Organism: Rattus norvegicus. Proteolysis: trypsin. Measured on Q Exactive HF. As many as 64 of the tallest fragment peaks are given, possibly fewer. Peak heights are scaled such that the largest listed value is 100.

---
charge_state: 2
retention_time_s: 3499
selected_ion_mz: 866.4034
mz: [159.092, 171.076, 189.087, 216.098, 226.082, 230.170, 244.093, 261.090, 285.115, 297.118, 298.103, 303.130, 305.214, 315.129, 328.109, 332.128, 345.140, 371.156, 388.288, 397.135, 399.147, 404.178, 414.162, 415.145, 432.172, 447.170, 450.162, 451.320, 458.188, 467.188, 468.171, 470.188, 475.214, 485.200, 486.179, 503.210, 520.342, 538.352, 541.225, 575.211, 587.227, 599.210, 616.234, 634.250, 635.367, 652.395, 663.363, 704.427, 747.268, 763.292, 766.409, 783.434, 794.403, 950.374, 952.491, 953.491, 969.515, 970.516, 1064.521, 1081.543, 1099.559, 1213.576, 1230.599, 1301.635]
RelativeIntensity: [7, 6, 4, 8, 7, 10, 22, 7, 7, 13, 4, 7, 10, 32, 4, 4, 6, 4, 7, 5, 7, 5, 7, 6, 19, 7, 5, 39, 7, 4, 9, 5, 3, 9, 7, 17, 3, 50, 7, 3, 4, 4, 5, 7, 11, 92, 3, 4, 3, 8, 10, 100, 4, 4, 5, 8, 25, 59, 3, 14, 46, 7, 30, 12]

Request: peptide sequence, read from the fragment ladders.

The precursor appears at m/z 866.4034 with charge 2+; its neutral mass is 1730.792 Da.

y ladder as read from the C-terminus, with water plus a proton (19.018) as the base:
y1 451.320: +432.302 = K(+304.21)
y2 538.352: +87.032 = S
y3 652.395: +114.043 = N
y4 783.434: +131.039 = M
y5 969.515: +186.081 = W
Step from the final y ion to the whole peptide (MH+): 762.28 = unidentified residues

b ladder (N-terminus first), start = proton (1.007):
b2 189.087: +188.080 = maybe G + M, or S + T; order not shown
b3 303.130: +114.043 = N
b4 432.172: +129.042 = E
b5 503.210: +71.038 = A
b6 634.250: +131.040 = M
b7 763.292: +129.042 = E

Partial sequence: <188.080>NEAMEWMNSK(tmtpro).

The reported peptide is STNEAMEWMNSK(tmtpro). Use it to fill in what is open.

188.080 = ST (calculated 188.080)
Whole peptide: calculated 1730.793 Da, measured 1730.792.

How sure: 99%
Marked peaks: 451.32 -> y1+ +K(tmtpro), 538.35 -> y2+ +S, 652.40 -> y3+ +N, 783.43 -> y4+ +M, 969.52 -> y5+ +W, 189.09 -> b2+ +ST, 303.13 -> b3+ +N, 432.17 -> b4+ +E, 503.21 -> b5+ +A, 634.25 -> b6+ +M, 763.29 -> b7+ +E, 520.34 -> y2-H2O+, 635.37 -> y3-NH3+, 766.41 -> y4-NH3+, 952.49 -> y5-NH3+, 171.08 -> b2-H2O+, 414.16 -> b4-H2O+, 415.15 -> b4-NH3+, 485.20 -> b5-H2O+, 486.18 -> b5-NH3+, 616.23 -> b6-H2O+, 404.18 -> a4+, 475.21 -> a5+, 216.10 -> internal TN, 226.08 -> internal NE-H2O, 244.09 -> internal NE, 261.09 -> internal ME, 297.12 -> internal NEA-H2O, 315.13 -> internal NEA, 332.13 -> internal EAM, 345.14 -> internal TNE, 447.17 -> internal MEW, 159.09 -> immonium W, 305.21 -> tag ion